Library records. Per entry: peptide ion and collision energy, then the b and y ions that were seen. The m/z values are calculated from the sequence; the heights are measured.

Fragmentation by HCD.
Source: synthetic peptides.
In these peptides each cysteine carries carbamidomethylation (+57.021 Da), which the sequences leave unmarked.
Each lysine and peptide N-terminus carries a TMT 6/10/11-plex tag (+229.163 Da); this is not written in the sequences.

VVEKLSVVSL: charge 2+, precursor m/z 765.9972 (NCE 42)
132.102[3] <y_1>
219.134[7] <y_2>
329.239[37] <b_1>
428.307[17] <b_2>
514.349[27] <b_5++>
557.350[27] <b_3>
557.865[100] <b_6++>
607.400[30] <b_7++>
656.934[11] <b_8++>
700.450[5] <b_9++>
914.608[3] <b_4>
974.645[2] <y_7>
1027.692[3] <b_5>
1103.687[1] <y_8>
1114.724[2] <b_6>
1202.756[3] <y_9>

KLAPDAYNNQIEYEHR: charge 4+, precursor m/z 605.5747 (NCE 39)
175.119[18] <y_1>
294.218[2] <b_1++>
302.646[1] <y_4++>
312.178[20] <y_2>
350.760[5] <b_2++>
386.278[23] <b_3++>
441.220[6] <y_3>
492.318[100] <b_5++>
527.837[90] <b_6++>
587.428[2] <b_1>
604.284[17] <y_4>
609.368[35] <b_7++>
666.390[25] <b_8++>
700.512[2] <b_2>
723.411[10] <b_9++>
733.326[30] <y_5>
771.549[4] <b_3>
787.441[3] <b_10++>
846.410[14] <y_6>
974.469[2] <y_7>
983.629[1] <b_5>
1054.666[2] <b_6>
1088.512[2] <y_8>

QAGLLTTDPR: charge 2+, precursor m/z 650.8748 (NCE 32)
175.119[6] <y_1>
272.172[100] <y_2>
358.229[6] <b_1>
429.266[3] <b_2>
486.287[2] <b_3>
599.371[5] <b_4>
712.456[4] <b_5>
813.503[2] <b_6>
1029.578[29] <b_8>

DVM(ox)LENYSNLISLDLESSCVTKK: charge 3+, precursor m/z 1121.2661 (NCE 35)
345.197[55] <b_1>
376.276[86] <y_1>
417.794[17] <y_3++>
444.266[45] <b_2>
467.328[14] <y_4++>
590.860[18] <y_6++>
591.301[60] <b_3>
634.376[69] <y_7++>
698.897[26] <y_8++>
704.385[35] <b_4>
733.534[29] <y_2>
755.439[100] <y_9++>
812.953[17] <y_10++>
833.428[57] <b_5>
834.581[61] <y_3>
869.495[17] <y_11++>
913.011[54] <y_12++>
933.650[23] <y_4>
947.471[71] <b_6>
969.553[31] <y_13++>
1110.534[32] <b_7>
1126.632[19] <y_16++>
1180.712[46] <y_6>
1197.566[16] <b_8>
1265.185[18] <y_18++>
1267.744[94] <y_7>
1311.609[40] <b_9>
1329.707[13] <y_19++>
1396.787[78] <y_8>
1424.693[26] <b_10>
1509.871[31] <y_9>
1624.898[42] <y_10>
1825.014[30] <y_12>